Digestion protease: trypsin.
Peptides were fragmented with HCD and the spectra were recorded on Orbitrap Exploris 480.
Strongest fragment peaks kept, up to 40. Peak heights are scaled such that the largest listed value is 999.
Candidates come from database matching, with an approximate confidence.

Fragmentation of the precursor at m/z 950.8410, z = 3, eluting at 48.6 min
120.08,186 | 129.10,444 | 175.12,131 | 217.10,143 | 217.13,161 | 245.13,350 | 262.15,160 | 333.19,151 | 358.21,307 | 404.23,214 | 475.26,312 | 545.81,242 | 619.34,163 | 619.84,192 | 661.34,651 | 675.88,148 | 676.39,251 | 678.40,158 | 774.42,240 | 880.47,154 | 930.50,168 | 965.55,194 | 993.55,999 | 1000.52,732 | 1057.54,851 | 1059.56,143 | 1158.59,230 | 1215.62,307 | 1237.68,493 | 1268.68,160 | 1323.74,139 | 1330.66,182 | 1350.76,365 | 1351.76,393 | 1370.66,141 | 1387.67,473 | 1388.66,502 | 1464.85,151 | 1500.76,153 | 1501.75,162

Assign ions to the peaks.
  175.12 y1 +R
  262.15 y2 +S
  333.19 y3 +A
  404.23 y4 +A
  475.26 y5 +A
  661.34 y6 +W
  774.42 y7 +I
  1000.52 y9 +PE
  1057.54 y10 +G
  1158.59 y11 +T
  1215.62 y12 +G
  1387.67 y14 +GD
  1500.76 y15 +I
  217.10 b2 +LC
  880.47 b8
  993.55 b9 +I
  545.81 b10^2 +P
  1237.68 b11 +F
  619.34 b11^2
  1350.76 b12 +I
  675.88 b12^2
  217.13 internal-PF-CO
  245.13 internal-PF
  358.21 internal-IPF
  678.40 internal-PDRPVI
  120.08 immonium F
  619.84 b11^2 isotope
  1351.76 b12 isotope
  1388.66 y14 isotope

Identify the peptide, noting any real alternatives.
LCVPDRPVIPFIIGDGTGPEIWAAASR (almost certain)

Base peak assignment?
The peak at m/z 993.55 belongs to b9, i.e. the first 9 residues (LCVPDRPVI), charge 1+.